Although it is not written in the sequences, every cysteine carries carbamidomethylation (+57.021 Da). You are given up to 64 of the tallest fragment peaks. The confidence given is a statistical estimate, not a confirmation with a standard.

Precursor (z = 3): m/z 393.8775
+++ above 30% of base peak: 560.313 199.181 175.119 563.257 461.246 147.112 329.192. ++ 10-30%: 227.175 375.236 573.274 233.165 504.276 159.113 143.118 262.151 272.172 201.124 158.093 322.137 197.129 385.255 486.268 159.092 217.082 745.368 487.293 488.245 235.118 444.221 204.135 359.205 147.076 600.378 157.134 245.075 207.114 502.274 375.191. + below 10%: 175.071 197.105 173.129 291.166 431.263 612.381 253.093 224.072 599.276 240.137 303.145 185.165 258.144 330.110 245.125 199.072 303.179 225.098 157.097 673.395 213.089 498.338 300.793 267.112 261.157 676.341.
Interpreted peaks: 175.119: y1 | 563.257: b4 | 375.236: y3 | 504.276: y4 | 262.151: y2 | 158.093: y1-NH3 | 486.268: y4-H2O | 303.145: b2-NH3 | 245.125: y2-NH3 | 676.341: b5
Leading candidate: YRQDLELSR (99%)
Molecular formula: C50H82N16O17; Calculated mass: 1178.6044 Da; Explained intensity: 21%; Cleavages seen: 5 of 8; Protein: Nucleotide exchange factor SIL1 (Sil1, Q6P6S4); Protein positions: 416-424; Organism: Rattus norvegicus; Order taken from the database: Y1-D4

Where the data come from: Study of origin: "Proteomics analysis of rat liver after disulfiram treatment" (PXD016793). The sample analysed here came from Rattus norvegicus. Experimental condition: strain: Sprague-Dawley; material: liver; treatment: disulfiram; dose: 100 mg/kg body weight; medium: standard diet; time: 12 weeks. Protease: trypsin. MS instrument: Q Exactive | fragmentation: HCD.